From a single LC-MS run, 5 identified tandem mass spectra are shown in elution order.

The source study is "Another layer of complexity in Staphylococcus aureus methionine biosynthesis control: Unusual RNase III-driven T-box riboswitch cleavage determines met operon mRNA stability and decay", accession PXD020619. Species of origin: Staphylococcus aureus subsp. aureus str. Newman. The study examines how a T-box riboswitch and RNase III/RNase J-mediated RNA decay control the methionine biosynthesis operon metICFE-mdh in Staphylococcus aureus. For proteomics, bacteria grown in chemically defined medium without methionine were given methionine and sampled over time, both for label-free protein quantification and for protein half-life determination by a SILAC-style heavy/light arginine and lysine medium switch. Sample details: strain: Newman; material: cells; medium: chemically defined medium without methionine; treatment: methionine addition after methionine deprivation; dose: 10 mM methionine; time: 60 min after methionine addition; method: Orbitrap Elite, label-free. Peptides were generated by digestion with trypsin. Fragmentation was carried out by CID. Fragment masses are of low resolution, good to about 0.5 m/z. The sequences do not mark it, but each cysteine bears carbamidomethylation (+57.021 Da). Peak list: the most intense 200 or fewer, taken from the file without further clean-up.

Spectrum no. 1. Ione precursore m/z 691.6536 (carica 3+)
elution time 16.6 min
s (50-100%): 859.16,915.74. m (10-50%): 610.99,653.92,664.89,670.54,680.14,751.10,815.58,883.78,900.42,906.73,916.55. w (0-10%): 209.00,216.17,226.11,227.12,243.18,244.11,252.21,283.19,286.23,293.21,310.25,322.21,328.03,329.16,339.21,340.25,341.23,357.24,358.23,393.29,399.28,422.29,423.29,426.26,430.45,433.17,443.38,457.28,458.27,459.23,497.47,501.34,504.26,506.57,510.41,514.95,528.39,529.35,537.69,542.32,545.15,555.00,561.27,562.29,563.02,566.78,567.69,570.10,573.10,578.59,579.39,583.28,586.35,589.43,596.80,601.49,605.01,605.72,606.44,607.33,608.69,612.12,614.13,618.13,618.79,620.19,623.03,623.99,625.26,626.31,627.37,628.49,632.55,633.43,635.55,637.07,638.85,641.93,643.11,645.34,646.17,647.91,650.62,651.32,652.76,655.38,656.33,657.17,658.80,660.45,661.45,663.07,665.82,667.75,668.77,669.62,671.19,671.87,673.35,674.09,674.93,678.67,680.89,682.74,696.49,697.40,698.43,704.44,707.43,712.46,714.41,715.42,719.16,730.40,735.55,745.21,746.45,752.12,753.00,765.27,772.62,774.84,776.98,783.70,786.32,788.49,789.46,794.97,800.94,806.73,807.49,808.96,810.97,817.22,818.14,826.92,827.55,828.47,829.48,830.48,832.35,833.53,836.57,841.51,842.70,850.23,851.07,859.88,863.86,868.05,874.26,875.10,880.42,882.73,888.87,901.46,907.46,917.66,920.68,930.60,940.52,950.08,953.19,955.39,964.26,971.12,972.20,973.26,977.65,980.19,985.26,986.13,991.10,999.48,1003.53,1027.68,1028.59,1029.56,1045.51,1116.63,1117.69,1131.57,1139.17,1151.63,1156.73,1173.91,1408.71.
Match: NELSESEKQKADQEM[Oxidation]YK
Confidence in the match: 99%
From protein: ribonucleoside-diphosphate reductase (nrdF, A0A0H3K6R4)
Peak identities:
714.41  y(5)
829.48  y(6)
900.42  y(7)
1028.59  y(8)
751.10  y(12)²⁺
815.58  y(13)²⁺
859.16  y(14)²⁺
915.74  y(15)²⁺
610.99  y(15)³⁺
653.92  y(16)³⁺
244.11  b(2)
357.24  b(3)
660.45  b(6)
1045.51  b(9)
623.03  b(11)²⁺
680.14  b(12)²⁺
964.26  b(16)²⁺
697.40  y(5)-NH3
906.73  y(15)-H2O²⁺
647.91  y(16)-H2O³⁺
226.11  b(2)-H2O
216.17  a(2)
358.23  b(3) iso1
661.45  b(6) iso1
715.42  y(5) iso1
830.48  y(6) iso1
901.46  y(7) iso1
1029.56  y(8) iso1

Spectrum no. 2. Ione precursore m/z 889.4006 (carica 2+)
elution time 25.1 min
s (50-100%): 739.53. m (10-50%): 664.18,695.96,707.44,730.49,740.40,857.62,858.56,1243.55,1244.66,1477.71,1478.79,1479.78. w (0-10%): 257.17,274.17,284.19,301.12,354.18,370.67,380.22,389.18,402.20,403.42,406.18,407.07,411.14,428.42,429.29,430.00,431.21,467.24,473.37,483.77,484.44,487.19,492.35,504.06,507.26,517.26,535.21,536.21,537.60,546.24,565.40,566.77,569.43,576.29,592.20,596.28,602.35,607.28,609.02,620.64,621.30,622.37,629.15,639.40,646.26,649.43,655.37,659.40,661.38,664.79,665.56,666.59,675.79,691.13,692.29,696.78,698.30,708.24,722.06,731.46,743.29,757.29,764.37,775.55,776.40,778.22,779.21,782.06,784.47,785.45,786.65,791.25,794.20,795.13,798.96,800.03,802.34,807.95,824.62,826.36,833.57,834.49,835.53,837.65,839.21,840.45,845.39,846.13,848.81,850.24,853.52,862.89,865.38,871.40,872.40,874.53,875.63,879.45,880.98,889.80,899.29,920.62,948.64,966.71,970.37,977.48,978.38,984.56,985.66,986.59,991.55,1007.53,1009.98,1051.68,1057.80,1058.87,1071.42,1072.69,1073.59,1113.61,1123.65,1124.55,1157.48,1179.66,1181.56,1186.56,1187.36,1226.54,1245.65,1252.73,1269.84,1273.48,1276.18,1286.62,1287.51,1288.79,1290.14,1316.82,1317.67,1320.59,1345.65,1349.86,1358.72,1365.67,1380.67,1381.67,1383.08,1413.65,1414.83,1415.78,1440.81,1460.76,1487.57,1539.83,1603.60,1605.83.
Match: YHPHGDSSIYEAM[Oxidation]VR
Confidence in the match: 99%
Peak identities:
492.35  y(4)
621.30  y(5)
984.56  y(8)
1071.42  y(9)
1186.56  y(10)
1243.55  y(11)
691.13  y(12)²⁺
1477.71  y(13)
739.53  y(13)²⁺
807.95  y(14)²⁺
301.12  b(2)
535.21  b(4)
707.44  b(6)
1286.62  b(11)
879.45  y(7)-H2O
1226.54  y(11)-NH3
730.49  y(13)-H2O²⁺
536.21  b(4) iso1
622.37  y(5) iso1
985.66  y(8) iso1
1187.36  y(10) iso1
1244.66  y(11) iso1
1287.51  b(11) iso1
1478.79  y(13) iso1

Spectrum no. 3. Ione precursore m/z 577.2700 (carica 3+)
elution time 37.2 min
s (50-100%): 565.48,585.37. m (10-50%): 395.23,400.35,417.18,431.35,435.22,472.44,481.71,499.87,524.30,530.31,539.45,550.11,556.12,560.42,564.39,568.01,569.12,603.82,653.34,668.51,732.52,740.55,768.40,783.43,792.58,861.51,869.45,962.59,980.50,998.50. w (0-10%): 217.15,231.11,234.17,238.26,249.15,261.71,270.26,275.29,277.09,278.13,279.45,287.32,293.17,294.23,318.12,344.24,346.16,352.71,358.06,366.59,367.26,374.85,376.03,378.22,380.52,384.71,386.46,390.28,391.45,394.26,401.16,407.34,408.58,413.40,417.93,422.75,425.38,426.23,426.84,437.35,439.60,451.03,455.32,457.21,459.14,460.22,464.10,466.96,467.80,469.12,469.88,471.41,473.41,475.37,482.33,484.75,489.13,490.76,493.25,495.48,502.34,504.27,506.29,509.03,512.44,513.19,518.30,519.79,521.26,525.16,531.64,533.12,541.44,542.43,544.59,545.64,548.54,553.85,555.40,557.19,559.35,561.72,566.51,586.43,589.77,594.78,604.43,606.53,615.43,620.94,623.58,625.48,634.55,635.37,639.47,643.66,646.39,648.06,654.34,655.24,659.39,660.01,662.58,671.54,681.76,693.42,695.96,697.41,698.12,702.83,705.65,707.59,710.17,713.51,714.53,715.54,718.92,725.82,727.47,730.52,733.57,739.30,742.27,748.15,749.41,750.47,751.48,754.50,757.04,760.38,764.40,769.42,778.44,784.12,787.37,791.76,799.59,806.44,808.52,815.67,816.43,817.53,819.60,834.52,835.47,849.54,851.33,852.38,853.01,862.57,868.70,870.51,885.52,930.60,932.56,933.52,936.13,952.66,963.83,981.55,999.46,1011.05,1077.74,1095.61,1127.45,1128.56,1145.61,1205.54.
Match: KASANIFETDEETM[Oxidation]K
Confidence in the match: 99%
From protein: Hit-family protein involved in cell-cycle regulation (NWMN_1729, A0A0H3K8Y9)
Peak identities:
395.23  y(3)
524.30  y(4)
653.34  y(5)
768.40  y(6)
869.45  y(7)
435.22  y(7)²⁺
998.50  y(8)
499.87  y(8)²⁺
1145.61  y(9)
472.44  b(5)
585.37  b(6)
732.52  b(7)
861.51  b(8)
431.35  b(8)²⁺
962.59  b(9)
481.71  b(9)²⁺
539.45  b(10)²⁺
603.82  b(11)²⁺
668.51  b(12)²⁺
792.58  b(14)²⁺
490.76  y(8)-H2O²⁺
530.31  b(10)-H2O²⁺
659.39  b(12)-H2O²⁺
783.43  b(14)-H2O²⁺
473.41  b(5) iso1
525.16  y(4) iso1
586.43  b(6) iso1
654.34  y(5) iso1
733.57  b(7) iso1
769.42  y(6) iso1
862.57  b(8) iso1
870.51  y(7) iso1
999.46  y(8) iso1

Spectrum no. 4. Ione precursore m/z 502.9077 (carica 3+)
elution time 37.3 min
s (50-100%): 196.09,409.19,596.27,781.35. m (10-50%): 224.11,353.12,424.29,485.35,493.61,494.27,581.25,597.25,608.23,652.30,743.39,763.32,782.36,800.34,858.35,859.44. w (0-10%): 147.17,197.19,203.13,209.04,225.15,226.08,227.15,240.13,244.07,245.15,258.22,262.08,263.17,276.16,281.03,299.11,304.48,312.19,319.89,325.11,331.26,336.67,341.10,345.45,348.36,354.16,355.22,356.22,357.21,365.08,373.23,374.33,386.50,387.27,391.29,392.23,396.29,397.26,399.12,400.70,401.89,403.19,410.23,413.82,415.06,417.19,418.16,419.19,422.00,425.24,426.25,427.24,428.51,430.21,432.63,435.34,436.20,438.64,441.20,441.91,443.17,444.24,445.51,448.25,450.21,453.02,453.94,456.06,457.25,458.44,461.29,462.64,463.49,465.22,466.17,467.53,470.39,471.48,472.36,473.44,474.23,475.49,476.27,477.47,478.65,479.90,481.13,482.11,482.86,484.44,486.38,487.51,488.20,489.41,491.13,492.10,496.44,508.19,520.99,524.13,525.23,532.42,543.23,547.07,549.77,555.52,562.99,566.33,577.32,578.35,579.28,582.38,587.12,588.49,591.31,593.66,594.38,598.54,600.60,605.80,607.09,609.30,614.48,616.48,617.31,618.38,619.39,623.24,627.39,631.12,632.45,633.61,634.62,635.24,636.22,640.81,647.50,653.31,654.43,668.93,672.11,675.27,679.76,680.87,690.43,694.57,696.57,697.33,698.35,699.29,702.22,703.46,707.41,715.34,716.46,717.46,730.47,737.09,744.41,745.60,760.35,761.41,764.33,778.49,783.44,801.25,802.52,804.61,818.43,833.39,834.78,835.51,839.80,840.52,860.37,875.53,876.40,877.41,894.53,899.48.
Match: QDVTVEQVNEAM[Oxidation]K
Confidence in the match: 99%
Peak identities:
147.17  y(1)
365.08  y(3)
494.27  y(4)
608.23  y(5)
707.41  y(6)
418.16  y(7)²⁺
482.86  y(8)²⁺
244.07  b(2)
543.23  b(5)
800.34  b(7)
409.19  y(7)-H2O²⁺
226.08  b(2)-H2O
609.30  y(5) iso1
801.25  b(7) iso1

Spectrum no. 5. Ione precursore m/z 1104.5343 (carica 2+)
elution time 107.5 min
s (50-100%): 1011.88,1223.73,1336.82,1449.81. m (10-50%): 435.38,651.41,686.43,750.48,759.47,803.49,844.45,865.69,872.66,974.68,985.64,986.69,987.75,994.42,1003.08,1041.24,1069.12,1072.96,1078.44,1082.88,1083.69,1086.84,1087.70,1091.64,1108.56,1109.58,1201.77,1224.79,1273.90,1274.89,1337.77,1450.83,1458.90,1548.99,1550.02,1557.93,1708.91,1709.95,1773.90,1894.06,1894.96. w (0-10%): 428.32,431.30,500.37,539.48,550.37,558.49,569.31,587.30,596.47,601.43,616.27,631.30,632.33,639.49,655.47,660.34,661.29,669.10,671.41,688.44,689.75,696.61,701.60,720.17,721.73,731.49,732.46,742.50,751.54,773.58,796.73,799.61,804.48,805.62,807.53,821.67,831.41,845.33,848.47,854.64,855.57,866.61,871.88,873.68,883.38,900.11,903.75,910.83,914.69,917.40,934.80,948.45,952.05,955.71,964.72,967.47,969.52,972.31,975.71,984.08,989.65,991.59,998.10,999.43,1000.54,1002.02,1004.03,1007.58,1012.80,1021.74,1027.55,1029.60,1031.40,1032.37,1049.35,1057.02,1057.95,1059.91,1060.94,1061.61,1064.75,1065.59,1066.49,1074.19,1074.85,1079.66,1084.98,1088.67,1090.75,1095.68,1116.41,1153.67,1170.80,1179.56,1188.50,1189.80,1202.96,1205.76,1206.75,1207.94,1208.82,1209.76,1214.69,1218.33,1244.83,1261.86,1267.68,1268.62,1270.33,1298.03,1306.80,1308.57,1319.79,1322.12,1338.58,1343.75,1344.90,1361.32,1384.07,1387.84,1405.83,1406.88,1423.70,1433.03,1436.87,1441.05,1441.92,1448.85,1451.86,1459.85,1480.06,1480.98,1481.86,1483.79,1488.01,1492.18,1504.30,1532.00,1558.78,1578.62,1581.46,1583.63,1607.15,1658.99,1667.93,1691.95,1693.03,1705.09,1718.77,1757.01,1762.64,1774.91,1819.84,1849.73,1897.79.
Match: ADKGQCVILDNEDVTDFLR
Confidence in the match: 99%
From protein: Cytidylate kinase (cmk, A6QH26)
Peak identities:
435.38  y(3)
550.37  y(4)
651.41  y(5)
750.48  y(6)
865.69  y(7)
994.42  y(8)
1108.56  y(9)
1223.73  y(10)
1336.82  y(11)
1449.81  y(12)
1548.99  y(13)
1708.91  y(14)
1894.06  y(16)
1011.88  y(17)²⁺
1069.12  y(18)²⁺
500.37  b(5)
660.34  b(6)
759.47  b(7)
872.66  b(8)
985.64  b(9)
1214.69  b(11)
1343.75  b(12)
1458.90  b(13)
1557.93  b(14)
1658.99  b(15)
1773.90  b(16)
1091.64  y(9)-NH3
742.50  b(7)-NH3
855.57  b(8)-NH3
731.49  a(7)
844.45  a(8)
751.54  y(6) iso1
866.61  y(7) iso1
873.68  b(8) iso1
986.69  b(9) iso1
1109.58  y(9) iso1
1224.79  y(10) iso1
1337.77  y(11) iso1
1344.90  b(12) iso1
1450.83  y(12) iso1
1459.85  b(13) iso1
1550.02  y(13) iso1
1558.78  b(14) iso1
1709.95  y(14) iso1
1774.91  b(16) iso1
1894.96  y(16) iso1